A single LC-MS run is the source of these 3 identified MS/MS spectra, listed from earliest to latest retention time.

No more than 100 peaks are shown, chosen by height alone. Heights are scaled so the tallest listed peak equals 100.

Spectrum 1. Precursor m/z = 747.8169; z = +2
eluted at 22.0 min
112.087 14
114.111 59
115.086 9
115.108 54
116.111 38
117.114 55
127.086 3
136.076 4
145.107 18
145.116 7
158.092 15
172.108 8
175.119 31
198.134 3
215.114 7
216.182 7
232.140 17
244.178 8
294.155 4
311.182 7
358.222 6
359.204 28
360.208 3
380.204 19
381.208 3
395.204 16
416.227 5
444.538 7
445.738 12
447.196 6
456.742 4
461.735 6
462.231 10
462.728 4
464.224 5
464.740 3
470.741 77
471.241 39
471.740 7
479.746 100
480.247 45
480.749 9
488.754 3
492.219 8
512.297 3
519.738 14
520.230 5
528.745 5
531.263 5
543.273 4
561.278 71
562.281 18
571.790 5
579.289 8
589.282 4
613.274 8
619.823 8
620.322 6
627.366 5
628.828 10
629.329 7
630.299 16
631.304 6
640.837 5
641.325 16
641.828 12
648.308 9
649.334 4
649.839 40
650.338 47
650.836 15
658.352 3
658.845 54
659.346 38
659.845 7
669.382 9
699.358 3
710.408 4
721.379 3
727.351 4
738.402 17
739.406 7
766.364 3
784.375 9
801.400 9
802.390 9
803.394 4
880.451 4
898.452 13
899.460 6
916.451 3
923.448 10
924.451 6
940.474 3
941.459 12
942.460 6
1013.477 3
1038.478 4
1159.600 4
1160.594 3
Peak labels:
175.119,y1
232.140,y2
395.204,y3
244.178,b1
359.204,b2
416.227,b3
669.382,b5
158.092,y1-NH3
215.114,y2-NH3
464.224,y4-H3PO4
561.278,y5-H3PO4
738.402,b6-H3PO4
216.182,a1
311.182,internal-GPR
112.087,immonium R-NH3
136.076,immonium Y
114.111,reporter
115.108,reporter
116.111,reporter
117.114,reporter
360.208,b2 iso1
562.281,y5-H3PO4 iso1
739.406,b6-H3PO4 iso1
Proposed peptides:
  (itraq4)-VDGPRS(ph)PS(ph)YGR (99%)
Molecular formula: C54[13C]3H93N18[15N]O24P2; Share of listed intensity explained: 35%; Backbone bonds with an ion: 7 of 10; Source protein: Serine/arginine-rich splicing factor 1 (SRSF1, Q07955); Residues: 194-204; Observed mass: 1493.619 Da; Residues whose order the peaks leave open: P4-R5, S6-S8

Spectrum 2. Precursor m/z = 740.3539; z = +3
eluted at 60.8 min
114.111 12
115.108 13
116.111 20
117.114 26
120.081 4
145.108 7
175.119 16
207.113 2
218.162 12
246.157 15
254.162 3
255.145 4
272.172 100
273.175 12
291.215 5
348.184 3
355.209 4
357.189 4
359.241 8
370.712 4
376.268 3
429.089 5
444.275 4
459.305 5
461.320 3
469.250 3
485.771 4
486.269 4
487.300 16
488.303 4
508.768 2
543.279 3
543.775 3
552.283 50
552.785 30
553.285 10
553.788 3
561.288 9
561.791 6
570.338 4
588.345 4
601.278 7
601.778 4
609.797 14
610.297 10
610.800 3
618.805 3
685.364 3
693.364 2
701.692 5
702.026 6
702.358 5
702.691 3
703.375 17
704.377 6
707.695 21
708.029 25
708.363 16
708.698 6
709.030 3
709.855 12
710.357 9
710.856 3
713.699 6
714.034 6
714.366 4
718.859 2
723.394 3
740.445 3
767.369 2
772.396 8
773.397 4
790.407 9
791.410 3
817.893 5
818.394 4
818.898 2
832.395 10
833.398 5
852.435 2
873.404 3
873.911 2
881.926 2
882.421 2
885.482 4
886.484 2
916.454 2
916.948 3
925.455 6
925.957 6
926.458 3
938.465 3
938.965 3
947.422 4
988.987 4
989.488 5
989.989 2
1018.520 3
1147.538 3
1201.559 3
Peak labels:
175.119,y1
272.172,y2
601.278,y9²⁺
246.157,b1
359.241,b2
487.300,b3
588.345,b4
703.375,b5
790.407,b6
1018.520,b8
254.162,y2-H2O
255.145,y2-NH3
355.209,y3-H3PO4
370.712,y6-H3PO4²⁺
508.768,y8-H3PO4²⁺
552.283,y9-H3PO4²⁺
609.797,y10-H3PO4²⁺
709.855,y12-H3PO4²⁺
767.369,y13-H3PO4²⁺
817.893,y14-H3PO4²⁺
881.926,y15-H3PO4²⁺
938.465,y16-H3PO4²⁺
570.338,b4-H2O
685.364,b5-H2O
772.396,b6-H2O
885.482,b7-H2O
925.455,b15-H3PO4²⁺
218.162,a1
459.305,a3
707.695,prec-H3PO4³⁺
120.081,immonium F
145.108,cleaved tag
114.111,reporter
115.108,reporter
116.111,reporter
117.114,reporter
273.175,y2 iso1
488.303,b3 iso1
552.785,y9-H3PO4²⁺ iso1
553.285,y9-H3PO4²⁺ iso2
553.788,y9-H3PO4²⁺ iso3
601.778,y9²⁺ iso1
610.297,y10-H3PO4²⁺ iso1
610.800,y10-H3PO4²⁺ iso2
704.377,b5 iso1
708.029,prec-H3PO4³⁺ iso1
708.363,prec-H3PO4³⁺ iso2
708.698,prec-H3PO4³⁺ iso3
710.357,y12-H3PO4²⁺ iso1
710.856,y12-H3PO4²⁺ iso2
773.397,b6-H2O iso1
791.410,b6 iso1
818.394,y14-H3PO4²⁺ iso1
818.898,y14-H3PO4²⁺ iso2
882.421,y15-H3PO4²⁺ iso1
886.484,b7-H2O iso1
925.957,b15-H3PO4²⁺ iso1
926.458,b15-H3PO4²⁺ iso2
938.965,y16-H3PO4²⁺ iso1
Proposed peptides:
  (itraq4)-TLQTDSIDSFETQRT(ph)PR (98%)
Molecular formula: C87[13C]3H148N26[15N]O36P; Share of listed intensity explained: 79%; Backbone bonds with an ion: 9 of 16; Source protein: Retinoblastoma-associated protein (RB1, P06400); Residues: 342-358; Observed mass: 2218.040 Da; Residues whose order the peaks leave open: I7-D8, S9-T15

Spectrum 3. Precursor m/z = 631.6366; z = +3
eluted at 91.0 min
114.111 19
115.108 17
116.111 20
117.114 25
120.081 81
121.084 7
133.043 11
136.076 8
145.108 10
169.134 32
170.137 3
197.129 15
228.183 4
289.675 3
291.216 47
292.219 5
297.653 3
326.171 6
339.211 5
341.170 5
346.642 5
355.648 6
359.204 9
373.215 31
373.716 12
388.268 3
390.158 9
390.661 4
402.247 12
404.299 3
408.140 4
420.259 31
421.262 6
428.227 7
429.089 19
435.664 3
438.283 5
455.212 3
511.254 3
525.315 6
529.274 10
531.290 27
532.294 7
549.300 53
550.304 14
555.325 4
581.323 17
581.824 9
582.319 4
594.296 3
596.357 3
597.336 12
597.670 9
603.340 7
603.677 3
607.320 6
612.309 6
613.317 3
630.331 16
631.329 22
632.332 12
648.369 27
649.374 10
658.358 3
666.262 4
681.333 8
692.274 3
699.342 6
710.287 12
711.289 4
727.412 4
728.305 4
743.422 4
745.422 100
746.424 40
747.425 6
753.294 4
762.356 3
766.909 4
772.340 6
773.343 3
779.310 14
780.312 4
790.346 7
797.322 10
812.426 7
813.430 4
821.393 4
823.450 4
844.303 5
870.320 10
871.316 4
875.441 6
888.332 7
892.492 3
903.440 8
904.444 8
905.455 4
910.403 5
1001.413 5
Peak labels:
291.216,y1
420.259,y2
549.300,y3
648.369,y4
745.422,y5
373.215,y5²⁺
892.492,y6
359.204,b2
728.305,b5
888.332,b6
1001.413,b7
402.247,y2-H2O
531.290,y3-H2O
727.412,y5-H2O
428.227,b3-H3PO4
529.274,b4-H3PO4
710.287,b5-H2O
870.320,b6-H2O
903.440,b7-H3PO4
169.134,internal-PV-CO
197.129,internal-PV
326.171,internal-PVE
455.212,internal-PVEE
120.081,immonium F
133.043,immonium C(cam)
145.108,cleaved tag
114.111,reporter
115.108,reporter
116.111,reporter
117.114,reporter
121.084,immonium F iso1
170.137,internal-PV-CO iso1
292.219,y1 iso1
373.716,y5²⁺ iso1
421.262,y2 iso1
532.294,y3-H2O iso1
550.304,y3 iso1
649.374,y4 iso1
711.289,b5-H2O iso1
746.424,y5 iso1
747.425,y5 iso2
871.316,b6-H2O iso1
904.444,b7-H3PO4 iso1
905.455,b7-H3PO4 iso2
Proposed peptides:
  (itraq4)-VDS(ph)TTC(cam)LFPVEEK(itraq4) (85%)
  (itraq4)-VDST(ph)TC(cam)LFPVEEK(itraq4) (10%)
The doubt is over which residue is modified.
Molecular formula: C74[13C]6H130N17[15N]2O29PS; Share of listed intensity explained: 69%; Backbone bonds with an ion: 9 of 12; Source protein: Glutamine--fructose-6-phosphate aminotransferase [isomerizing] 1 (GFPT1, Q06210); Residues: 259-271; Observed mass: 1891.888 Da; Residues whose order the peaks leave open: V1-D2, S3-T5

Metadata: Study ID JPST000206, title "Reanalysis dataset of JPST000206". Organism(s): Homo sapiens. Digestion protease: trypsin. Instrument: LTQ Orbitrap Velos.